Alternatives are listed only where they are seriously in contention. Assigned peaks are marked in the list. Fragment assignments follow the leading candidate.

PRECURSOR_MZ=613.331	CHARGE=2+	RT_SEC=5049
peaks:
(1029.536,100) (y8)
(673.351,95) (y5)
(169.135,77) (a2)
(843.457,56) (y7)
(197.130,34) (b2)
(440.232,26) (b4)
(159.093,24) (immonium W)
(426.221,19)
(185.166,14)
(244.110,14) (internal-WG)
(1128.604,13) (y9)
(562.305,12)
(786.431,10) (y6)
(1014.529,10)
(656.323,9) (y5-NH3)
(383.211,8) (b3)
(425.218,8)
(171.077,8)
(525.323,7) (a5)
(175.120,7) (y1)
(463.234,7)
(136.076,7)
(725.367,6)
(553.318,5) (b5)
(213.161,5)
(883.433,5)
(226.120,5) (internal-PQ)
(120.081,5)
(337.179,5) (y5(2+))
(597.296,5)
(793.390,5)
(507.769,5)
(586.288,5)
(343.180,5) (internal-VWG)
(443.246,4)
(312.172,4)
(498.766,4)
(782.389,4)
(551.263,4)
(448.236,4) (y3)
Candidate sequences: {"PVWGLPQLC[+57.0215]R": "secure, 99%"}
Modifications: carbamidomethylation on C9 | Intensity explained: 78% | Bond coverage: 7 of 9 | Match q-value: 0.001 | Protein: Matrix metalloproteinase-28 (MMP28, Q9H239) | Position in protein: 401-410 | Neutral mass: 1224.647 Da

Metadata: Species: Homo sapiens. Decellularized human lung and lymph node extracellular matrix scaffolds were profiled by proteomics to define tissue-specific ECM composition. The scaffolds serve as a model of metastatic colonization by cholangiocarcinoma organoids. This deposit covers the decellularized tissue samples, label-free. Sample details: material: decellularized lung tissue. Digest: trypsin. The fragmentation method was HCD, and the measurements were made on Orbitrap Fusion Lumos.